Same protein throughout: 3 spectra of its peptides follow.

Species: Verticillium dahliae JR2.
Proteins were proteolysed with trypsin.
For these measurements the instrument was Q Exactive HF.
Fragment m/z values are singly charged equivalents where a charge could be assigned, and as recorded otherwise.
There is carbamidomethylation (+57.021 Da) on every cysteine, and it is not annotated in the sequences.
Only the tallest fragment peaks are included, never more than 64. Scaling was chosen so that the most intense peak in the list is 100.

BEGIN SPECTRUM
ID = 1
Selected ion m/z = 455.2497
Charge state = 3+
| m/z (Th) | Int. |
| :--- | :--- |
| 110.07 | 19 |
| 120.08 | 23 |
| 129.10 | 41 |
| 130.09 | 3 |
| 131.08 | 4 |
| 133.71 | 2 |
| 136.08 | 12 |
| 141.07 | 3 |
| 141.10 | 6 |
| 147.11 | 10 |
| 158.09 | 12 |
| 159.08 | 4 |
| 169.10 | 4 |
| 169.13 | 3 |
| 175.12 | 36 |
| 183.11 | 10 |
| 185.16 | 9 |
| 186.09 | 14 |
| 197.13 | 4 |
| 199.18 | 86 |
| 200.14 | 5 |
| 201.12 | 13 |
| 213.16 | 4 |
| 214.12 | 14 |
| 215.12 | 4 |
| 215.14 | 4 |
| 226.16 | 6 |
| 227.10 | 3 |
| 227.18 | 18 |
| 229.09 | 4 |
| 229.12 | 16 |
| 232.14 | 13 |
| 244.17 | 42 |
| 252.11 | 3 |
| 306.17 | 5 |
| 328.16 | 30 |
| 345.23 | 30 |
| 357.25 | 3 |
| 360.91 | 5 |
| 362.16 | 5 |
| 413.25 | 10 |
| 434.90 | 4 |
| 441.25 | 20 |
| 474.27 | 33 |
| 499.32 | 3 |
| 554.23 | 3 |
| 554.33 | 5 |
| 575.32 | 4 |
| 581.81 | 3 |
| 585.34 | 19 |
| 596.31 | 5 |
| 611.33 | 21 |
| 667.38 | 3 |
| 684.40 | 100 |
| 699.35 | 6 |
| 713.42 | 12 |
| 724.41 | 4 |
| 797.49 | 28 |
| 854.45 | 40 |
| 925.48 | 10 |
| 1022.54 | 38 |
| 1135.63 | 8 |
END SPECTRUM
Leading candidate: LDLPAPEEAPRR (secure)
Peaks accounted for: 158.09 is y1-NH3+, 175.12 is y1+, 201.12 is a2+, 229.12 is b2+, 306.17 is y5-NH3++, 499.32 is y4+, 611.33 is y5-NH3+, 854.45 is y7+, 925.48 is y8+, 1022.54 is y9+, 1135.63 is y10+

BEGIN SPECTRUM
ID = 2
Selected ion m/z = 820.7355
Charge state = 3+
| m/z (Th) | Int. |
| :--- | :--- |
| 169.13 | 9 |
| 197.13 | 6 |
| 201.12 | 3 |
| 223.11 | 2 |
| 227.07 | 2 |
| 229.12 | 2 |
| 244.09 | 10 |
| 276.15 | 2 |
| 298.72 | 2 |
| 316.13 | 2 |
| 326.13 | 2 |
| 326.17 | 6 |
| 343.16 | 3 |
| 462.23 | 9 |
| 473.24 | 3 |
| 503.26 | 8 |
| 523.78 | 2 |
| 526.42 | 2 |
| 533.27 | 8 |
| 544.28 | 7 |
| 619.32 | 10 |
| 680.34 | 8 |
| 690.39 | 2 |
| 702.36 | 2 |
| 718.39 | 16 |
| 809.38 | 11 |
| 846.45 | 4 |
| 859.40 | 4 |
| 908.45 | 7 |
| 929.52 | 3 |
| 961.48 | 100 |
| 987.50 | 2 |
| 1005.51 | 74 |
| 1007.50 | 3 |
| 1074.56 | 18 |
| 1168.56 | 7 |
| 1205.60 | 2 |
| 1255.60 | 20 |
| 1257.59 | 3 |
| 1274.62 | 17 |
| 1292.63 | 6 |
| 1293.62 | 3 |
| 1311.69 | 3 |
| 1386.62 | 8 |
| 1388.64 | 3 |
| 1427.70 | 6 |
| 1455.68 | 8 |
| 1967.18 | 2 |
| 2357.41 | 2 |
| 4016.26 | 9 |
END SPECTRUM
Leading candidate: VRDFTVQDIMSYPVEFAWEK (secure)
Peaks accounted for: 169.13 is int PV-CO, 197.13 is int PV, 201.12 is int TV, 223.11 is y3-NH3++, 229.12 is int DI, 244.09 is int QD, 276.15 is y2+, 326.17 is int PVE, 343.16 is int VQD, 462.23 is y3+, 473.24 is int PVEF, 503.26 is y8++, 533.27 is y4+, 544.28 is int PVEFA, 619.32 is b5+, 680.34 is y5+, 690.39 is a6+, 718.39 is b6+, 809.38 is y6+, 846.45 is b7+, 908.45 is y7+, 961.48 is b8+, 987.50 is y8-H2O+, 1005.51 is y8+, 1074.56 is b9+, 1168.56 is y9+, 1205.60 is b10+, 1255.60 is y10+, 1274.62 is b11-H2O+, 1292.63 is b11+, 1386.62 is y11+, 1427.70 is a12+, 1455.68 is b12+

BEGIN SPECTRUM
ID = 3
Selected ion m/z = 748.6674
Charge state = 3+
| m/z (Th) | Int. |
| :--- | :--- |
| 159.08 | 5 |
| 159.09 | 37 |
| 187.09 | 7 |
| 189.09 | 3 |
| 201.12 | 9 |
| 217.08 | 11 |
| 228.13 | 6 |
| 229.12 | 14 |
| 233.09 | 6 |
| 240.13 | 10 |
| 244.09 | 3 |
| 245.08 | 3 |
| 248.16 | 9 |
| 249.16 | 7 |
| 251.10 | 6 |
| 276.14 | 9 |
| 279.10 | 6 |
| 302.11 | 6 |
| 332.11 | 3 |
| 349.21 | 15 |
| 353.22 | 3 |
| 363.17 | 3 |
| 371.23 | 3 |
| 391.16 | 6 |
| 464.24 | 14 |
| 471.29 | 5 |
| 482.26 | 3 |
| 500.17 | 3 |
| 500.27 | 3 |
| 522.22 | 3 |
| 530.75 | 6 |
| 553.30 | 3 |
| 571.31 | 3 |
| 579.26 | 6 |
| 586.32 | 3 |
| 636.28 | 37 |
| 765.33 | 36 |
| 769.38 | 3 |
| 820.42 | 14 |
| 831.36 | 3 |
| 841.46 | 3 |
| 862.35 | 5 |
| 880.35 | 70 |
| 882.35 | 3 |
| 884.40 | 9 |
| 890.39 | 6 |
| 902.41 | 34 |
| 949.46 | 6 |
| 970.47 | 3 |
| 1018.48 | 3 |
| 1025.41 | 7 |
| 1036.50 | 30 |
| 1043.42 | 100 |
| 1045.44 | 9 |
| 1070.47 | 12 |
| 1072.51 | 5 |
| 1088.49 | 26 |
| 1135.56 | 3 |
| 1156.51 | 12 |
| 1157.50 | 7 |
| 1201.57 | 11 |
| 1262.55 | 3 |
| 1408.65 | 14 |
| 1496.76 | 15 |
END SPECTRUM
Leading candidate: EKLEASEDWLYDEGDDTTK (secure)
Peaks accounted for: 159.08 is int AS, 159.09 is imm W, 189.09 is int SE-CO, 217.08 is int SE, 240.13 is b2-H2O+, 245.08 is int ED, 248.16 is y2+, 251.10 is int YD-CO, 279.10 is int YD, 302.11 is int DW, 332.11 is int SED, 349.21 is y3+, 353.22 is b3-H2O+, 371.23 is b3+, 464.24 is y4+, 482.26 is b4-H2O+, 553.30 is b5-H2O+, 571.31 is b5+, 579.26 is y5+, 636.28 is y6+, 765.33 is y7+, 769.38 is b7-H2O+, 862.35 is y8-H2O+, 880.35 is y8+, 884.40 is b8-H2O+, 902.41 is b8+, 1025.41 is y9-H2O+, 1043.42 is y9+, 1088.49 is b9+, 1156.51 is y10+, 1201.57 is b10+

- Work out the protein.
  Heat shock protein Hsp88 (BJF96_g2480, A0A2J8CB36).

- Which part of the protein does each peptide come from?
  LDLPAPEEAPRR (185-196), VRDFTVQDIMSYPVEFAWEK (387-406), EKLEASEDWLYDEGDDTTK (617-635).

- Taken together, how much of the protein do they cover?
  They cover 7% of the protein, 51 of its 719 residues.